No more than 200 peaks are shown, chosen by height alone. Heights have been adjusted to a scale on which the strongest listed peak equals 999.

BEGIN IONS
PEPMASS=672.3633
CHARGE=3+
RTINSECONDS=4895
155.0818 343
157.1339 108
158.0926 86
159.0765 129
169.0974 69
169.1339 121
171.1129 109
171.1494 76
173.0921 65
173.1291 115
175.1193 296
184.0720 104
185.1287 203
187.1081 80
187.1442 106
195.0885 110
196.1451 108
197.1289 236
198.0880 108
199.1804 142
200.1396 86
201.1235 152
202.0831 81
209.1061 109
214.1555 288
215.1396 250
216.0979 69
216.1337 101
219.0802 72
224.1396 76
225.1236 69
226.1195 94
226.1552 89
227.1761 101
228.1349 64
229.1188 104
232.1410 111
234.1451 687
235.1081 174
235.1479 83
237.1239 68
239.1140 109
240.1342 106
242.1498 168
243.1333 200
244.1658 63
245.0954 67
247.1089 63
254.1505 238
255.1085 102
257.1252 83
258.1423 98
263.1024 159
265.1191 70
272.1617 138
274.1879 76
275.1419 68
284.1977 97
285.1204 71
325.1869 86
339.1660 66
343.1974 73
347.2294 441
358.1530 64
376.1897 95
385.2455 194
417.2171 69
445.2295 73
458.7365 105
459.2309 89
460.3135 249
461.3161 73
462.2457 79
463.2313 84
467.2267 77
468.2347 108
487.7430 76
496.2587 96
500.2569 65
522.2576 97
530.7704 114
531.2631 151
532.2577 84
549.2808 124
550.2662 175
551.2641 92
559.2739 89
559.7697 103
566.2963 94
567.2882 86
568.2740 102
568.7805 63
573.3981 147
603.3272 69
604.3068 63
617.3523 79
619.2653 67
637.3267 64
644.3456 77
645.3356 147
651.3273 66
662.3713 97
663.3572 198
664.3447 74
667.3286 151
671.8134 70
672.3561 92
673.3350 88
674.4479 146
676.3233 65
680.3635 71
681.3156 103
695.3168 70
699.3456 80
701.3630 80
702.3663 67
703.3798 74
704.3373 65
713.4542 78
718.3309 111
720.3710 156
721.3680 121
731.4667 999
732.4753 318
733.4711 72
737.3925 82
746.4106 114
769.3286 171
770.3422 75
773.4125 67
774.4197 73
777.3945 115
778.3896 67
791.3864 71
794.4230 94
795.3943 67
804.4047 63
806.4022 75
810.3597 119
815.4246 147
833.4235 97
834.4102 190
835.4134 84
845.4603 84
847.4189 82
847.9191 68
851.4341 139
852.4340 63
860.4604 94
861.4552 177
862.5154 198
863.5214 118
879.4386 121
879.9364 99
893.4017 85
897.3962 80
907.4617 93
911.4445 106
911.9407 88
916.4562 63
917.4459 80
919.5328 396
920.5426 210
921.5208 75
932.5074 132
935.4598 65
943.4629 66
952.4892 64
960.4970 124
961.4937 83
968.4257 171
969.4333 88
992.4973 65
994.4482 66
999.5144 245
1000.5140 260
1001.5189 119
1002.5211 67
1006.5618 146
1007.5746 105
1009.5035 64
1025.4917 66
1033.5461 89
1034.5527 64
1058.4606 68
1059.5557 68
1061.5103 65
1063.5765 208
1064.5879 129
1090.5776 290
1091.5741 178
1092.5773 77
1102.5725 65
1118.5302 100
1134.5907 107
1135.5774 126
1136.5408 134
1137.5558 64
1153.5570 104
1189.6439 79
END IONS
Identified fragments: y2 +SK = 234.15 | y3 +I = 347.23 | y4 +L = 460.31 | y5 +L = 573.40 | y6 +T = 674.45 | y7 +G = 731.47 | y8 +M = 862.52 | y9 +G = 919.53 | y10 +S = 1006.56 | y11 +G = 1063.58 | b2 +QI = 242.15 | b3 +T = 343.20 | b5 +HS = 567.29 | b7 +LG = 737.39 | b8 +G = 794.42 | b9 +G = 851.43 | b10 +T = 952.49 | b11 +G = 1009.50 | b13 +SG = 1153.56 | y2-18 = 216.13 | y7-18 = 713.45 | b2-18 = 224.14 | b2-17 = 225.12 | b3-18 = 325.19 | b4-18 = 462.25 | b4-17 = 463.23 | b5-18 = 549.28 | b5-17 = 550.27 | b5-18^2 = 275.14 | b6-18 = 662.37 | b7-17 = 720.37 | b8-17 = 777.39 | b9-18 = 833.42 | b9-17 = 834.41 | b9-18^2 = 417.22 | b10-17 = 935.46 | b10-17^2 = 468.23 | b11-18^2 = 496.26 | b13-17 = 1136.54 | b13-18^2 = 568.27 | a2 = 214.16 | prec^3 = 672.36 | GSG-18 internal = 184.07 | GGT-18 internal = 198.09 | GSG internal = 202.08 | GGT internal = 216.10 | LGG internal = 228.13 | GTL-18 internal = 254.15 | GTL internal = 272.16 | GTLL internal = 385.25 | y2 isotope = 235.15 | y4 isotope = 461.32 | b13-18^2 isotope = 568.78 | b7-17 isotope = 721.37 | y7 isotope = 732.48 | b9-17 isotope = 835.41 | b9 isotope = 852.43 | y8 isotope = 863.52 | y9 isotope = 920.54 | y11 isotope = 1064.59
Possible identities:
#1 QITHSLGGGTGSGMGTLLISK (more likely than not)
#2 QLTHSLGGGTGSGMGTLLISK (less likely)
#3 QLTHSLGGGTGSGMGTLLLSK (less likely)

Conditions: Proteolysis: trypsin. The mass spectrometer used for acquisition was Q Exactive.